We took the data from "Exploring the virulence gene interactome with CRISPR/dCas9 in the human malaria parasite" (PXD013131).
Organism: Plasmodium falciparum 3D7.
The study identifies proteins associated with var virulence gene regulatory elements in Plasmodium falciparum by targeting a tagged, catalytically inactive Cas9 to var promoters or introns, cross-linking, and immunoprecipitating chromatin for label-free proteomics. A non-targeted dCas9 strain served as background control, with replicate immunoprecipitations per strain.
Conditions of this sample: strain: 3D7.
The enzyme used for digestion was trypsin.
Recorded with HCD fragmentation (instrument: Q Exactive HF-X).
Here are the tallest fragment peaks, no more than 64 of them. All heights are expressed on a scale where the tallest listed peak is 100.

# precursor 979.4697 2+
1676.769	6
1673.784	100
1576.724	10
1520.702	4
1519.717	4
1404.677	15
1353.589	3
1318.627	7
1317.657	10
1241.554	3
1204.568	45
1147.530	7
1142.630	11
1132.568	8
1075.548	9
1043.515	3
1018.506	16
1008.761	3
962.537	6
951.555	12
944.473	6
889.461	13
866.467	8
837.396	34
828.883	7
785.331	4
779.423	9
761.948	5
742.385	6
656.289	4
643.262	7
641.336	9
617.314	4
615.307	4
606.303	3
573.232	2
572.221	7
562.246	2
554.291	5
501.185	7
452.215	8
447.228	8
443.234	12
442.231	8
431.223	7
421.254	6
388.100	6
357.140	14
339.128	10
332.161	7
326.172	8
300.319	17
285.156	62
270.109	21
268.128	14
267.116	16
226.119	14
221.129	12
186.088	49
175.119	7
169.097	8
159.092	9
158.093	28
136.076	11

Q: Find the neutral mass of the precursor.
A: Taking the proton mass 1.00728 off the m/z and then multiplying by 2 gives 1956.925 Da.

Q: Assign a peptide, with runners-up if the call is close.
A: NAVPGDSIGEEFTGYVFR
Estimated confidence: very high

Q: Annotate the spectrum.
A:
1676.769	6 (n/a)
1673.784	100 (y15)
1576.724	10 (y14)
1520.702	4 (n/a)
1519.717	4 (y13)
1404.677	15 (y12)
1353.589	3 (n/a)
1318.627	7 (n/a)
1317.657	10 (y11)
1241.554	3 (n/a)
1204.568	45 (y10)
1147.530	7 (y9)
1142.630	11 (n/a)
1132.568	8 (n/a)
1075.548	9 (n/a)
1043.515	3 (n/a)
1018.506	16 (y8)
1008.761	3 (n/a)
962.537	6 (n/a)
951.555	12 (n/a)
944.473	6 (n/a)
889.461	13 (y7)
866.467	8 (n/a)
837.396	34 (y15++)
828.883	7 (y15-NH3++)
785.331	4 (n/a)
779.423	9 (n/a)
761.948	5 (n/a)
742.385	6 (y6)
656.289	4 (n/a)
643.262	7 (n/a)
641.336	9 (y5)
617.314	4 (n/a)
615.307	4 (n/a)
606.303	3 (n/a)
573.232	2 (n/a)
572.221	7 (n/a)
562.246	2 (n/a)
554.291	5 (n/a)
501.185	7 (n/a)
452.215	8 (n/a)
447.228	8 (n/a)
443.234	12 (n/a)
442.231	8 (n/a)
431.223	7 (n/a)
421.254	6 (y3)
388.100	6 (n/a)
357.140	14 (internal-PGDS)
339.128	10 (n/a)
332.161	7 (n/a)
326.172	8 (n/a)
300.319	17 (n/a)
285.156	62 (b3)
270.109	21 (internal-PGD)
268.128	14 (b3-NH3)
267.116	16 (n/a)
226.119	14 (n/a)
221.129	12 (n/a)
186.088	49 (b2)
175.119	7 (y1)
169.097	8 (n/a)
159.092	9 (n/a)
158.093	28 (a2)
136.076	11 (imm. Y)

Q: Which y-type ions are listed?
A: y1, y3, y5, y6, y7, y8, y9, y10, y11, y12, y13, y14 and y15.

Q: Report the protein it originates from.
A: 40S ribosomal protein S6 (PF3D7_1342000, Q8IDR9), residues 34 to 51.